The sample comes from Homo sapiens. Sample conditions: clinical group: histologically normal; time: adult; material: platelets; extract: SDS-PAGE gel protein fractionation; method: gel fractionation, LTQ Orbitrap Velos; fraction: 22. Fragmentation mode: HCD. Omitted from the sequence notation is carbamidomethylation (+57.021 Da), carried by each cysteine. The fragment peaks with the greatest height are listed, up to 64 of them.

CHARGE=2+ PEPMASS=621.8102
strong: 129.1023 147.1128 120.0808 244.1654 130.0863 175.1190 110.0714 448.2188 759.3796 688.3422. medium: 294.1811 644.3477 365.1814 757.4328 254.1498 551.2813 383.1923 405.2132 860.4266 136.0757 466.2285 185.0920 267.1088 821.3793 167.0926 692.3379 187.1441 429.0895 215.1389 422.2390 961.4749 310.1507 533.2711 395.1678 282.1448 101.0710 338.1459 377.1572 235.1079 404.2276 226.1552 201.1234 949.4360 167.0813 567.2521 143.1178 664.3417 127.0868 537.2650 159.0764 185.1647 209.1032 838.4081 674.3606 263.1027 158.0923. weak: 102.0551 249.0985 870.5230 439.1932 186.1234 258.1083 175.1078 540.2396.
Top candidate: [Gln->pyro-Glu]-QGLTTAHEQFK
Match probability: 0.99
PTMs: cyclisation to pyroglutamate on the N-terminus
Molecular formula: C55H83N15O18
Calculated mass: 1241.6041 Da
Bonds covered: 8 of 10
Species: Homo sapiens
Precursor neutral mass: 1241.606 Da
Peak annotations: Q immonium 101.0710 | E immonium 102.0551 | H immonium 110.0714 | F immonium 120.0808 | y1-18 129.1023 | y1-17 130.0863 | y1 147.1128 | internal-LT-28 187.1441 | internal-AH 209.1032 | internal-LT 215.1389 | internal-HE-18 249.0985 | a3 254.1498 | internal-EQ 258.1083 | internal-HE 267.1088 | b3 282.1448 | y2 294.1811 | internal-TAH 310.1507 | internal-AHE 338.1459 | b4-18 365.1814 | internal-HEQ-18 377.1572 | b4 383.1923 | internal-HEQ 395.1678 | y3-18 404.2276 | y3-17 405.2132 | y3 422.2390 | internal-TAHE 439.1932 | b5-18 466.2285 | y4-18 533.2711 | b6-18 537.2650 | b10-17^2 540.2396 | y4 551.2813 | a7 664.3417 | y5 688.3422 | b7 692.3379 | y6 759.3796 | b8 821.3793 | y7 860.4266 | b9 949.4360 | y8 961.4749